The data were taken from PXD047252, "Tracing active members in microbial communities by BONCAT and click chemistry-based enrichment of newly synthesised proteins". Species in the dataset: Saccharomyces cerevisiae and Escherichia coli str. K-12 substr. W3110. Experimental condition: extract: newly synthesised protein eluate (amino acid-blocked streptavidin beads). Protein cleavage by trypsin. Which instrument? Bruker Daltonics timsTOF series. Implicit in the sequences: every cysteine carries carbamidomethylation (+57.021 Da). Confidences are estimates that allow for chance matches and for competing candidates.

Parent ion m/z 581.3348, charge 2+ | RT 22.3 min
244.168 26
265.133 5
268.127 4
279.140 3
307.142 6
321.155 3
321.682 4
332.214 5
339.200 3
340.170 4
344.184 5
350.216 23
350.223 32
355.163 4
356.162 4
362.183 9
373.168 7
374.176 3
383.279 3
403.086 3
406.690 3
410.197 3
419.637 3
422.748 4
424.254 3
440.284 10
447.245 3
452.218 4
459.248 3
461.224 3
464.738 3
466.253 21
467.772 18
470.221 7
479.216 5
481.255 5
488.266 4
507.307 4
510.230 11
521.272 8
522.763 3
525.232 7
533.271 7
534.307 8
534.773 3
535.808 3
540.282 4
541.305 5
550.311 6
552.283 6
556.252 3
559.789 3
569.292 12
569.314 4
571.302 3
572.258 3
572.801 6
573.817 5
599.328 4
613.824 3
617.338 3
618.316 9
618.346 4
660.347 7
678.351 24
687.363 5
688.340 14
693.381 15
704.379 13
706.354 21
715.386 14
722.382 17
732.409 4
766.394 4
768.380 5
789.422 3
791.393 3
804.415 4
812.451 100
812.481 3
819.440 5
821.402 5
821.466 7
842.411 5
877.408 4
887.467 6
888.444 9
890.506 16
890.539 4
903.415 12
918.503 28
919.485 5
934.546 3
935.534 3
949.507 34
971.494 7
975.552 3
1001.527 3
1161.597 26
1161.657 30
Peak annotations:
  812.451 y8
  949.507 y9
  1161.657 parent
  918.503 b9
  244.168 y2
  350.216 b3
  466.253 y9-H2O^2+
  722.382 b7
  890.506 a9
  715.386 y7
  704.379 b7-H2O
  569.292 int PSTSPV
  440.284 y4
  534.307 b5
  470.221 int PSTSP
  373.168 int PSTS
  819.440 b8
  332.214 b3-H2O
  617.338 b6-H2O
Suggested sequence: LVHPSTSPVPK
How sure: 99%
Modifications: none
Chemical formula: C53H88N14O15
Share of listed intensity explained: 44%
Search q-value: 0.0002
Protein's organism: Escherichia coli
Termini: one end was not made by the enzyme
Stretches of unproven order: L1-V2, T6-S7, P10-K11